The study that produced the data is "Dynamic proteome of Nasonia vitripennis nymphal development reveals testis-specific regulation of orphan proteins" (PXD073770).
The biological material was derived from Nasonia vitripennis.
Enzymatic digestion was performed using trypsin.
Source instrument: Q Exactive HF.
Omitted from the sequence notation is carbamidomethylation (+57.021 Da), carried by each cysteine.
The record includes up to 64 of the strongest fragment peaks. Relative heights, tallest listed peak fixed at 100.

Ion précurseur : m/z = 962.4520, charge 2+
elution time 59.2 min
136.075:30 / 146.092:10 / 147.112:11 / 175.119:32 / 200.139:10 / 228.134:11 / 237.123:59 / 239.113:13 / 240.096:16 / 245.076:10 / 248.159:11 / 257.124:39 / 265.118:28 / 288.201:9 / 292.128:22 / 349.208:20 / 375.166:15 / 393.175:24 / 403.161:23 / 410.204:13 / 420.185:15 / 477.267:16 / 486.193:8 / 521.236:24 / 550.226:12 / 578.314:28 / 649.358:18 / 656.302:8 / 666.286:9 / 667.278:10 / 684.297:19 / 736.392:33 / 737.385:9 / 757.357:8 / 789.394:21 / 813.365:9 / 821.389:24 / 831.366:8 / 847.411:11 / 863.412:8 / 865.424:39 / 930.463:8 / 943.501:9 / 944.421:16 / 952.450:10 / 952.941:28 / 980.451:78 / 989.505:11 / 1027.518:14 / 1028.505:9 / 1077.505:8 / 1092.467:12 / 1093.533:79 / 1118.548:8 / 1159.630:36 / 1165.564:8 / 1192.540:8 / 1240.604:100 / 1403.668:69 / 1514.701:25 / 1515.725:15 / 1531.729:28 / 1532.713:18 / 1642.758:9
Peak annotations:
  1240.604 y11
  1093.533 y10
  980.451 y9
  1403.668 y12
  237.123 a2
  257.124 int. QQ
  865.424 y8
  136.075 immonium Y
  265.118 b2
  578.314 y5
  1531.729 y13
  1514.701 y13-NH3
  393.175 b3
  821.389 y14-H2O++
  521.236 b4
  292.128 int. YQ
  349.208 y3
  684.297 b5
  649.358 y6
  477.267 y4
  420.185 int. YQQ
  375.166 b3-H2O
  147.112 y1
  847.411 y8-H2O
  248.159 y2
  245.076 int. DE
  667.278 b5-NH3
  1642.758 y14-NH3
  666.286 b5-H2O
  656.302 a5
  757.357 y13-H2O++
  831.366 b6
Best match: TYQQYFLDESATQTTK
Probability correct: 0.99
Mods: none
Formula: C85H126N20O31
Calculated mass: 1922.8898 Da
Mass error: -0.2 ppm
Share of listed intensity explained: 66%
Protein match: Leucine-rich repeat-containing protein 59 (A0A7M7QAT9)
Organism: Nasonia vitripennis
Neutral mass: 1922.889 Da
Order not shown by the fragments: T1-Y2, E9-S10